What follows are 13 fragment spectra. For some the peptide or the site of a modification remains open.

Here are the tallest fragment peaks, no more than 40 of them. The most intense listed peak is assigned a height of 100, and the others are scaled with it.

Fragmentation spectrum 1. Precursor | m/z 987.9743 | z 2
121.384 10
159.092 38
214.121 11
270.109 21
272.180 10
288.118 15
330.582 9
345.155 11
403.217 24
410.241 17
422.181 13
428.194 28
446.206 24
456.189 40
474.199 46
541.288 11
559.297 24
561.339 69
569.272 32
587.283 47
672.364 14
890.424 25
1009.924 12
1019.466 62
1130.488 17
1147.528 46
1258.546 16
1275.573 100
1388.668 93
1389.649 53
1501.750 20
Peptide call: ESAWILQQEDTDRPSIS, probability 0.99
Formula: C84H131N23O32 | Precursor error: +0.5 ppm | Bonds covered: 8 of 16 | Organism: Homo sapiens
Fragment ions: imm(W) 159.09, b3-H2O 270.11, b3 288.12, SAW internal 345.16, y4 403.22, a4 446.21, b4-H2O 456.19, b4 474.20, b5-H2O 569.27, b5 587.28, y8 890.42, y9 1019.47, y10-NH3 1130.49, y10 1147.53, y11-NH3 1258.55, y11 1275.57, y12 1388.67, y13 1501.75

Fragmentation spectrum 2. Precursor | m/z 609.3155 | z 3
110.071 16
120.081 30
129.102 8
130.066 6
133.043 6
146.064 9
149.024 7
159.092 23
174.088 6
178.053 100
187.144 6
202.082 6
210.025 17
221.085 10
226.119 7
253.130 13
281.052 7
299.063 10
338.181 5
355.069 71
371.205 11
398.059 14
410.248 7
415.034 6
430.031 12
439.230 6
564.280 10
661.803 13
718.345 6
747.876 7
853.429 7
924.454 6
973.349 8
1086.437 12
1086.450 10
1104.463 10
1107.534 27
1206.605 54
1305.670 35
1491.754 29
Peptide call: RGPVWQEAPQLPVDPH, probability 0.60
Fragment ions: imm(H) 110.07, imm(W) 159.09, y2 253.13, b4 410.25, y5 564.28, b7 853.43, b8 924.45

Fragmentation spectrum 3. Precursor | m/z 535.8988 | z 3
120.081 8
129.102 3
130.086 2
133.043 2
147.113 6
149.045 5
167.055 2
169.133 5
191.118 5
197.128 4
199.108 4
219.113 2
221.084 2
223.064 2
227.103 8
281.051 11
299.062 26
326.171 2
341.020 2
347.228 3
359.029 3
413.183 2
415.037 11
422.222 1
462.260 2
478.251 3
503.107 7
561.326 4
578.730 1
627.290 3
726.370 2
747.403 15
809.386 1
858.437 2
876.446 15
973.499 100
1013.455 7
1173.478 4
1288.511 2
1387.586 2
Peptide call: AFVDC[Carbamidomethyl]PDEHWAMK, probability 0.90
Formula: C71H100N18O21S2 | Precursor error: -0.4 ppm | Bonds covered: 5 of 12 | Organism: Homo sapiens
Fragment ions: imm(F) 120.08, y1-H2O 129.10, y1-NH3 130.09, imm(C(cam)) 133.04, y1 147.11, a2 191.12, b2 219.11, y9-NH3 2+ 578.73, y8 1013.46, y9 1173.48, y10 1288.51, y11 1387.59

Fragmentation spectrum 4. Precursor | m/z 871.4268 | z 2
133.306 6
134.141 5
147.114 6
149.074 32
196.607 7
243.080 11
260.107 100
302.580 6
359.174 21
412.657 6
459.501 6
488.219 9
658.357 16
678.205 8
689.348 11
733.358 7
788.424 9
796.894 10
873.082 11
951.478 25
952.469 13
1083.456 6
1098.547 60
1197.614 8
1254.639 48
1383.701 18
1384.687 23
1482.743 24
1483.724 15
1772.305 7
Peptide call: MQVEGVFYVNDALEK, probability 0.99
Formula: C78H120N18O25S | Precursor error: -0.1 ppm | Bonds covered: 9 of 14 | Organism: Homo sapiens
Fragment ions: y1 147.11, b2-NH3 243.08, b2 260.11, b3 359.17, b4 488.22, y6 689.35, y13-NH3 2+ 733.36, y7 788.42, y14-H2O 2+ 796.89, y8 951.48, y9 1098.55, y10 1197.61, y11 1254.64, y13 1482.74

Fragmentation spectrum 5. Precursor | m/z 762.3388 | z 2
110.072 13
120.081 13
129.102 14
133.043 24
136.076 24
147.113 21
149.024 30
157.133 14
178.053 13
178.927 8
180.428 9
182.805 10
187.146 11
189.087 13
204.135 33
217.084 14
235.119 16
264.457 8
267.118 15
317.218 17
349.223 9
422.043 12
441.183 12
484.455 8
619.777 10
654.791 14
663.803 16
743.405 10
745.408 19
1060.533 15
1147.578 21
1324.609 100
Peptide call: SEC[Carbamidomethyl]SWEDEALIGK, probability 0.99
Formula: C64H98N16O25S | Precursor error: +1.4 ppm | Bonds covered: 6 of 12 | Organism: Homo sapiens
Fragment ions: y1-H2O 129.10, imm(C(cam)) 133.04, y1 147.11, a2 189.09, y2 204.14, b2 217.08, y3 317.22, y7 745.41, y9 1060.53

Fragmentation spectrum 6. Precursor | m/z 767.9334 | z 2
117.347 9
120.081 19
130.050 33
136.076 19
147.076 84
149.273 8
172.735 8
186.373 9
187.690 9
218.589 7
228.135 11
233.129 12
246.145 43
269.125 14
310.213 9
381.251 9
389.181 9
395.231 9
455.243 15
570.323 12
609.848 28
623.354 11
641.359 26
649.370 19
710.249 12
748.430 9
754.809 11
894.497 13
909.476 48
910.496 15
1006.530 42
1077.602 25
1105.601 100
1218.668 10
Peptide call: LGGLTQAPGNPVLAVQ, probability 0.99
Formula: C68H115N19O21 | Precursor error: +0.5 ppm | Bonds covered: 9 of 15 | Organism: Homo sapiens
Fragment ions: y1-NH3 130.05, y1 147.08, b3 228.14, y2 246.15, PGN internal 269.13, PVL internal 310.21, PVLA internal 381.25, b6 570.32, b7-H2O 623.35, b7 641.36, y9 894.50, b10 909.48, b11 1006.53, a12 1077.60, b12 1105.60, b13 1218.67

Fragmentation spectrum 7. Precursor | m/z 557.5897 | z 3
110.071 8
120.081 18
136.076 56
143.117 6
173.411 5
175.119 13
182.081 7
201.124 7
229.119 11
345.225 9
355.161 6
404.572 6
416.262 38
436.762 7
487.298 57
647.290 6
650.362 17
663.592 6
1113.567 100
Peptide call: FSHFDGQDSYAAAVR, probability 0.90
Formula: C74H103N21O24 | Precursor error: -0.7 ppm | Bonds covered: 5 of 14 | Organism: Homo sapiens
Fragment ions: imm(H) 110.07, imm(F) 120.08, imm(Y) 136.08, y1 175.12, y3 345.23, y4 416.26, y5 487.30, y6 650.36

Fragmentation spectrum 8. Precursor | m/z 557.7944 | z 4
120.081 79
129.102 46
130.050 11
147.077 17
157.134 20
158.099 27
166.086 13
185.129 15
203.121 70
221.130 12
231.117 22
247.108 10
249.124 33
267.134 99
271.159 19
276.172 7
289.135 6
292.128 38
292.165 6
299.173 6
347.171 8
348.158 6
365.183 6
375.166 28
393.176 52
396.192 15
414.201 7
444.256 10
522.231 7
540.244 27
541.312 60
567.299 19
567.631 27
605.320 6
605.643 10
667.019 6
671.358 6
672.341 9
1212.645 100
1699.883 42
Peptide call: MVALNPDFKPPADYKPPATR, probability 0.90
Formula: C102H158N26O28S | Precursor error: +1.1 ppm | Bonds covered: 7 of 19 | Organism: Homo sapiens
Fragment ions: imm(F) 120.08, AL-CO internal 157.13, AL internal 185.13, a2 203.12, b2 231.12, y5 2+ 271.16, y2 276.17, YK internal 292.17, ALN internal 299.17, y4 444.26, y5 541.31, y15 3+ 567.30, y15 3+ M+1 567.63, y16 3+ 605.32, PPADYK internal 672.34, y11 1212.65, y15 1699.88

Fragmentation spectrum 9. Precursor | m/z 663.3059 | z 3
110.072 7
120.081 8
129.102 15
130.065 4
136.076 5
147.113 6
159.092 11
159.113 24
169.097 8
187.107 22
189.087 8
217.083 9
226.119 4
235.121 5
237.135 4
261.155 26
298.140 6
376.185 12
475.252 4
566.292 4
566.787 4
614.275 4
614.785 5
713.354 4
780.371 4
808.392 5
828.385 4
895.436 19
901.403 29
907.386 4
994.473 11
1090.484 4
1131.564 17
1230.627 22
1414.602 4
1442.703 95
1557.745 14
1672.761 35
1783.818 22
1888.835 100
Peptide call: VSEDDPDVHVSWFVDNK, probability 0.99
Formula: C88H126N22O31 | Precursor error: -0.0 ppm | Bonds covered: 13 of 16
Fragment ions: imm(H) 110.07, imm(F) 120.08, y1-H2O 129.10, y1 147.11, imm(W) 159.09, a2 159.11, b2-H2O 169.10, b2 187.11, SE-CO internal 189.09, SE internal 217.08, VH internal 237.14, y2 261.16, b3-H2O 298.14, y3 376.19, y4 475.25, y9 2+ 566.29, y12-NH3 2+ 713.35, y6 808.39, y7 895.44, y15 2+ 901.40, y9 1131.56, y10 1230.63, y12 1442.70, y13 1557.75, y14 1672.76, y15-H2O 1783.82, y16 1888.84

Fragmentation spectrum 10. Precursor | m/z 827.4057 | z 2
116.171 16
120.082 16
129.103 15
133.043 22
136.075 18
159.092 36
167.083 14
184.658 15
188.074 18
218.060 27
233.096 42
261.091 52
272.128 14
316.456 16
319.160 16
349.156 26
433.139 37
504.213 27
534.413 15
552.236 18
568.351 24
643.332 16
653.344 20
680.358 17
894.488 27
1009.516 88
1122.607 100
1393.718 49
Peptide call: MEGDVLDTLEALGYK, probability 0.90
Formula: C72H116N16O26S | Precursor error: +0.1 ppm | Bonds covered: 6 of 14 | Organism: Homo sapiens
Fragment ions: y1-H2O 129.10, imm(Y) 136.08, a2 233.10, b2 261.09, b4 433.14, y6 680.36, y8 894.49, y9 1009.52, y10 1122.61, y13 1393.72

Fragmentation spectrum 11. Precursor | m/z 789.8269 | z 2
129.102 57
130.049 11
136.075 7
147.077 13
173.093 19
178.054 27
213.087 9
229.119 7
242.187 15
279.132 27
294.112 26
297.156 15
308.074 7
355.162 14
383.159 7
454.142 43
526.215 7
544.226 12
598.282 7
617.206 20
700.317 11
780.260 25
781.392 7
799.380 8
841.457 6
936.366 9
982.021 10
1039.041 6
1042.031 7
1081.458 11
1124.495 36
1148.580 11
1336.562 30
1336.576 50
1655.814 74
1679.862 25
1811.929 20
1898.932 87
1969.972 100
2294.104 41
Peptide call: VEAEDVGVYYC[Carbamidomethyl]M[Oxidation]Q, probability 0.99
Formula: C67H99N15O25S2 | Precursor error: +0.9 ppm | Bonds covered: 9 of 12
Fragment ions: y1-NH3 130.05, imm(Y) 136.08, y1 147.08, b2 229.12, y2 294.11, y3 454.14, b5-H2O 526.22, b5 544.23, y4 617.21, b7 700.32, y5 780.26, b8 799.38, y7 936.37

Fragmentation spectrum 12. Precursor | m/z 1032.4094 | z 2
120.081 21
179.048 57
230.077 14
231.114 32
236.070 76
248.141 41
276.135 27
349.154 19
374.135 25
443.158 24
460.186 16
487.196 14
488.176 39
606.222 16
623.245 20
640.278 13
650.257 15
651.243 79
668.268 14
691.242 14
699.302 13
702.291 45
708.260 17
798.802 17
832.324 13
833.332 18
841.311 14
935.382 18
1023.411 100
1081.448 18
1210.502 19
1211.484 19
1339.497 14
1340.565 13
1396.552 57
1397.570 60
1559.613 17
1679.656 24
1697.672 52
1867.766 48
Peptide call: QFDNYGEEFTMHDTIGC[Carbamidomethyl], probability 0.99
Formula: C88H122N22O32S2 | Precursor error: +0.3 ppm | Bonds covered: 10 of 16 | Organism: Homo sapiens
Fragment ions: imm(F) 120.08, y1 179.05, DN internal 230.08, y2 236.07, a2 248.14, b2 276.14, y3 349.15, b3-NH3 374.14, b4-H2O 487.20, b4-NH3 488.18, a5 640.28, b5-H2O 650.26, b5-NH3 651.24, b5 668.27, y6 702.29, b6-NH3 708.26, b13-H2O 2+ 798.80, y7 833.33, p-H2O 2+ 1023.41, y9 1081.45, y10 1210.50, y12 1396.55, y13 1559.61, b14-H2O 1697.67, b16-H2O 1867.77

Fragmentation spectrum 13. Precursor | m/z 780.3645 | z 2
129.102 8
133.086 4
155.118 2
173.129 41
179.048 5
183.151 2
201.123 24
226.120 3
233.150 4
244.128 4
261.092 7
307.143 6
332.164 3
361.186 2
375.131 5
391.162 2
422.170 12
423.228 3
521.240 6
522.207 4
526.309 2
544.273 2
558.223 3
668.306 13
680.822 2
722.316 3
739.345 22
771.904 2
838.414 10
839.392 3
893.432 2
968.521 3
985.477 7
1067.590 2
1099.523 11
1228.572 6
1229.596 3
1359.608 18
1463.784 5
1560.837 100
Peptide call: TVMENFVAFVDKC[Carbamidomethyl], probability 0.99
Formula: C69H106N16O21S2 | Precursor error: -1.0 ppm | Bonds covered: 11 of 12 | Organism: Bos taurus
Fragment ions: a2 173.13, y1 179.05, b2 201.12, DK internal 244.13, ME internal 261.09, y2 307.14, b3 332.16, NFV internal 361.19, MEN internal 375.13, ENF internal 391.16, y3 422.17, y4 521.24, b5-NH3 558.22, y5 668.31, b6 722.32, y6 739.35, y7 838.41, y8 985.48, y9 1099.52, y10 1228.57, y11 1359.61

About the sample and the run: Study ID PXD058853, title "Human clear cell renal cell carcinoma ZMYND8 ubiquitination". Species of origin: Homo sapiens. Digestion of the proteins employed trypsin. Run on LTQ Orbitrap Elite. The peak lists were processed by MaxQuant, which moves fragments of known charge to their 1+ m/z.